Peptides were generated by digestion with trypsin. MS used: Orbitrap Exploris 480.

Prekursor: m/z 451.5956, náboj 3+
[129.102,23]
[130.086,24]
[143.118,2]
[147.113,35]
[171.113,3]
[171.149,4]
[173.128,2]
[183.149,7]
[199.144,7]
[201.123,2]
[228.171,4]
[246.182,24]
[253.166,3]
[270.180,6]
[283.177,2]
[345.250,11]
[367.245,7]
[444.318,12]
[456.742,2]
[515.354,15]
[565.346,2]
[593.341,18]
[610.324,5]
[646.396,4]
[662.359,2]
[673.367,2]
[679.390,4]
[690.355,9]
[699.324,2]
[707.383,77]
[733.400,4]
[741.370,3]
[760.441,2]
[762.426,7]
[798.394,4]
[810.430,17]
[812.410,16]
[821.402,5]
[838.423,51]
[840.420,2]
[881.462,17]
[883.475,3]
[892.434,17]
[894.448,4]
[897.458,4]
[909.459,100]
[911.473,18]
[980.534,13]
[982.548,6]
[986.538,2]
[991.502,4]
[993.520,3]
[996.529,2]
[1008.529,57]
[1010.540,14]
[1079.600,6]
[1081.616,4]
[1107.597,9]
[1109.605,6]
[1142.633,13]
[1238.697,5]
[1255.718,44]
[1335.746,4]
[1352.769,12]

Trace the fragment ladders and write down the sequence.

The precursor at m/z 451.5956 with charge 3+ has a neutral mass of 1351.765 Da.

y series, read from the C-terminus, starting from water plus a proton (19.018):
y1 147.113: +128.095 = K
y2 246.182: +99.069 = V
y3 345.250: +99.068 = V
y4 444.318: +99.068 = V
y5 515.354: +71.036 = A
y6 646.396: +131.042 = M
y7 760.441: +114.045 = N
y9 986.538: +226.097 = perhaps E + P (order unknown)
y10 1142.633: +156.095 = R
y11 1255.718: +113.085 = L/I
Gap from the last y ion to MH+: 97.05 = P

b ladder as read from the N-terminus, with a proton (1.007) as the base:
b ion 367.245: +366.238 = an unresolved gap
b ion 593.341: +226.096 = perhaps E + P (order unknown)
b ion 707.383: +114.042 = N
b ion 838.423: +131.040 = M
b ion 909.459: +71.036 = A
b ion 1008.529: +99.070 = V
b ion 1107.597: +99.068 = V
Last b ion to MH+ minus water: 227.16 = perhaps K + V (order unknown)

Partial sequence: PLR<226.096>NMAVVVK. Any L could be I.

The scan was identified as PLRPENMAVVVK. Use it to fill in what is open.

226.096 Da is PE, whose residues add up to 226.095.
Calculated mass 1351.765 Da; observed 1351.765 Da.

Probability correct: 0.99
Annotated peaks:
mz,ion
909.459,b8+
707.383,b6+
1008.529,b9+
838.423,b7+
1255.718,y11+
147.113,y1+
246.182,y2+
130.086,y1-NH3+
129.102,y1-H2O+
593.341,b5+
881.462,a8+
892.434,b8-NH3+
810.430,a7+
515.354,y5+
980.534,a9+
1142.633,y10+
1352.769,precursor+
444.318,y4+
345.250,y3+
1107.597,b10+
690.355,b6-NH3+
367.245,b3+
199.144,int VV
183.149,a2+
1079.600,a10+
270.180,int AVV
1238.697,y11-NH3+
821.402,b7-NH3+
991.502,b9-NH3+
679.390,a6+
646.396,y6+
171.149,int VV-CO
228.171,y2-H2O+
171.113,int AV
173.128,y3++
986.538,y9+
143.118,int AV-CO
760.441,y7+
565.346,a5+